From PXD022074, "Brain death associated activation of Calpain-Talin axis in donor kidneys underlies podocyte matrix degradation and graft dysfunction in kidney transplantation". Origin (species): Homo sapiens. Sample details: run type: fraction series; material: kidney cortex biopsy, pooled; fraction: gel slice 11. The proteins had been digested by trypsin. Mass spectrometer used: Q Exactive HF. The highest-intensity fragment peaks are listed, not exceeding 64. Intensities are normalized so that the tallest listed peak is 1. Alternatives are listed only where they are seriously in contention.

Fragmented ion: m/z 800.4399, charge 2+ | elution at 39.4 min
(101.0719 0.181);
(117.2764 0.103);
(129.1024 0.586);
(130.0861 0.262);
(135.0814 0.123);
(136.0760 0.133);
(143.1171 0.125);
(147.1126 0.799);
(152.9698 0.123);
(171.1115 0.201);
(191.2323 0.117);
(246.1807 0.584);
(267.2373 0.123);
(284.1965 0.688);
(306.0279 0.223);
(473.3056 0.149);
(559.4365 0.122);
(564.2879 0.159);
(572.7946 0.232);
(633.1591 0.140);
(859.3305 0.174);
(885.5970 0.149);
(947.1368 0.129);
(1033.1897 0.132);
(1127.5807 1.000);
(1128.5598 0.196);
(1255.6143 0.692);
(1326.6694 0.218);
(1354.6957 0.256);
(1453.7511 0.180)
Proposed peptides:
1. GLLLSRENEDQVVK, probability 0.90
Modified residues: none
Elemental formula: C68H118N20O24
Calculated mass: 1598.8628 Da
Precursor error: +1.5 ppm
Matched intensity: 71%
Bonds covered: 6 of 13
From protein: 2-hydroxyacyl-CoA lyase 2 (ILVBL, A1L0T0)
Location: 586-599
Organism: Homo sapiens
Observed mass: 1598.865 Da
Residues the ladder does not order: G1-L2, L4-D10
Annotated peaks: y1 147.11 | y2 246.18 | y4 473.31 | b2 171.11 | b3 284.20 | b10 1127.58 | b10^2 564.29 | b11 1255.61 | b12 1354.70 | b13 1453.75 | y1-H2O 129.10 | y1-NH3 130.09 | a2 143.12 | Q immonium 101.07